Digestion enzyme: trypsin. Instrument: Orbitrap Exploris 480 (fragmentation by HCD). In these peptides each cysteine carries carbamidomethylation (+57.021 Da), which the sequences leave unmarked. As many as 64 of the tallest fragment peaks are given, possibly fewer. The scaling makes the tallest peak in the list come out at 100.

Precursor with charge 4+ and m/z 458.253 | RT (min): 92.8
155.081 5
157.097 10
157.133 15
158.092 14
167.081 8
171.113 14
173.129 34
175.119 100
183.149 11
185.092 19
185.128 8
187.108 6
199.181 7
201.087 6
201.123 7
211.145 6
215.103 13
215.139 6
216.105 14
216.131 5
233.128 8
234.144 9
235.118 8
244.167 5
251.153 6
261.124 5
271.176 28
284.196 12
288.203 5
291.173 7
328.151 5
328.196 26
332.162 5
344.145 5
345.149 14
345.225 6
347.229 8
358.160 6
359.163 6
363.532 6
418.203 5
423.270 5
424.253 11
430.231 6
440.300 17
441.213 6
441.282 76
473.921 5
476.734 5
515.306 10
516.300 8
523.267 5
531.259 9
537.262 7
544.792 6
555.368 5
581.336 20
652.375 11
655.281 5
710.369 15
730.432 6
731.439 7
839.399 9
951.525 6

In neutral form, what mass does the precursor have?
1828.983 Da, obtained as 4 × (m/z − 1.00728).

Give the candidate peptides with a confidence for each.
LPSLPYAHDALAPHISK
Assignment confidence: 0.99

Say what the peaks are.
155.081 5 unassigned
157.097 10 unassigned
157.133 15 unassigned
158.092 14 unassigned
167.081 8 unassigned
171.113 14 unassigned
173.129 34 unassigned
175.119 100 unassigned
183.149 11 a2
185.092 19 unassigned
185.128 8 unassigned
187.108 6 unassigned
199.181 7 unassigned
201.087 6 unassigned
201.123 7 unassigned
211.145 6 b2
215.103 13 unassigned
215.139 6 unassigned
216.105 14 unassigned
216.131 5 y2-18
233.128 8 unassigned
234.144 9 y2
235.118 8 unassigned
244.167 5 unassigned
251.153 6 unassigned
261.124 5 unassigned
271.176 28 unassigned
284.196 12 unassigned
288.203 5 unassigned
291.173 7 y5^2
328.151 5 unassigned
328.196 26 unassigned
332.162 5 unassigned
344.145 5 unassigned
345.149 14 unassigned
345.225 6 unassigned
347.229 8 y3
358.160 6 unassigned
359.163 6 unassigned
363.532 6 y10^3
418.203 5 unassigned
423.270 5 unassigned
424.253 11 unassigned
430.231 6 unassigned
440.300 17 unassigned
441.213 6 unassigned
441.282 76 unassigned
473.921 5 y13^3
476.734 5 unassigned
515.306 10 unassigned
516.300 8 unassigned
523.267 5 unassigned
531.259 9 unassigned
537.262 7 unassigned
544.792 6 y10^2
555.368 5 unassigned
581.336 20 y5
652.375 11 y6
655.281 5 unassigned
710.369 15 y13^2
730.432 6 unassigned
731.439 7 unassigned
839.399 9 unassigned
951.525 6 y9

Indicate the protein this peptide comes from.
Superoxide dismutase (sodB, Q1LR01), residues 5 to 21.

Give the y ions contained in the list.
y2, y3, y5, y6, y9, y10 and y13.

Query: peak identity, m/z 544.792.
It is y10^2 at m/z 544.792: the last 10 residues (HDALAPHISK), charge 2+.